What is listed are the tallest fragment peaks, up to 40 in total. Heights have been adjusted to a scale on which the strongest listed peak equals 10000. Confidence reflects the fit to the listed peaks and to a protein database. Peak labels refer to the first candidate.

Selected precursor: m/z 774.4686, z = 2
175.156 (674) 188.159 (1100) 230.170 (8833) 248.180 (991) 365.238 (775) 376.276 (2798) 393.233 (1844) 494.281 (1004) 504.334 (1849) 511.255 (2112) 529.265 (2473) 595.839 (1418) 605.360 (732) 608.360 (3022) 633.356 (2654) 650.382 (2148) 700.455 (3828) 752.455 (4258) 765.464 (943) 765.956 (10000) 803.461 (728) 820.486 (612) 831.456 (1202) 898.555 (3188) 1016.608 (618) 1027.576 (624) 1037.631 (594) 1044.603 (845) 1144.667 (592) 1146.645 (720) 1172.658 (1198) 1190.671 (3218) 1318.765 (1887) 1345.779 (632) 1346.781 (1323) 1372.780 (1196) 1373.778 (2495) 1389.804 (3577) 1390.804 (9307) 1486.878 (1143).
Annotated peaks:
y1 376.276
y2 504.334
y4 700.455
y6 898.555
b1 393.233
b2 494.281
b3 650.382
b7 1044.603
b8 1172.658
y7-NH3 1037.631
b3-NH3 633.356
b5-NH3 831.456
b7-NH3 1027.576
a1 365.238
a7 1016.608
a8 1144.667
p-H2O++ 765.464
p-NH3++ 765.956
cleaved tag 230.170
Possible sequences:
1) (+229.16)-YTRPTPVQK(+229.16): secure, 99%
PTMs: a TMT 6/10/11-plex tag on the N-terminus and a TMT 6/10/11-plex tag on K9
Elemental formula: C65[13C]8H120N16[15N]2O18
Share of listed intensity explained: 51%
Neutral mass: 1546.923 Da
Stretches of unproven order: P4-T5, P6-V7

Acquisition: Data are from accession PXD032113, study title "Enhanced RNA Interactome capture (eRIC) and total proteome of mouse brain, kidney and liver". Taxonomy: Mus musculus. Organ cryosections UV-crosslinked (254 nm) or not, lysed, poly(A) RNPs captured on LNA2.T beads and RNase-eluted; SP3 digestion, TMT10plex labelling, high-pH fractionation; nano-LC C18 on Orbitrap Fusion Lumos, positive DDA. Experimental condition: strain: C57BL/6J; genotype: wild type. Digestion was done with trypsin. The instrument was Orbitrap Fusion Lumos.